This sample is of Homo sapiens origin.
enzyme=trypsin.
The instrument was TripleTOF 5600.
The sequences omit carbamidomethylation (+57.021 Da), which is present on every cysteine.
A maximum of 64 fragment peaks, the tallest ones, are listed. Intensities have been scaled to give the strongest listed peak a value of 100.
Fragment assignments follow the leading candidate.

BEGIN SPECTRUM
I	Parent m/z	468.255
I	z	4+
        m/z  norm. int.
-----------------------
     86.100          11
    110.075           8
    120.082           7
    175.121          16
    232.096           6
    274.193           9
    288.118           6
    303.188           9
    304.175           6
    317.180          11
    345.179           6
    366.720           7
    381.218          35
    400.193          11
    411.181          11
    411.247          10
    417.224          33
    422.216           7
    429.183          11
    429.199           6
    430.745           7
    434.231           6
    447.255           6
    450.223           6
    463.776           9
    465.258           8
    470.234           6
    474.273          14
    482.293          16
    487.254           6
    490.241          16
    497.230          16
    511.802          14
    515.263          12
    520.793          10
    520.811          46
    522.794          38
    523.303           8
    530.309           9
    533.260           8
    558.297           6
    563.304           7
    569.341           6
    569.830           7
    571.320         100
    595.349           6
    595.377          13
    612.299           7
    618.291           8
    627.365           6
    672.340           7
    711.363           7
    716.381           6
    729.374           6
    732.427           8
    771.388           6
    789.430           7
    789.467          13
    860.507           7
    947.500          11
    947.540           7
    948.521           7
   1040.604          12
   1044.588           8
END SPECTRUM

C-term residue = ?
That is arginine (R).

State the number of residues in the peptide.
19 residues long.

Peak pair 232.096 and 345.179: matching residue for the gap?
The gap amounts to 113.083; the matching residue is leucine or isoleucine (L/I) at residue mass 113.084.

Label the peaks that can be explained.
175.121: y1
274.193: y2
411.247: y3
482.293: y4
595.377: y5
732.427: y6
366.720: y6 2+
789.467: y7
860.507: y8
430.745: y8 2+
947.500: y9
474.273: y9 2+
1044.588: y10
522.794: y10 2+
571.320: y11 2+
381.218: y11 3+
232.096: b3
345.179: b4
533.260: b6
729.374: b8
465.258: y4-NH3
612.299: b7-H2O
711.363: b8-H2O
110.075: imm H

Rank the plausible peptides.
1. SSGLSTPVPPSAGHLAHVR - 99%

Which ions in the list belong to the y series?
y1, y2, y3, y4, y5, y6, y7, y8, y9, y10 and y11.

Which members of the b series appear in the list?
b3, b4, b6 and b8.

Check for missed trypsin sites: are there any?
It has none.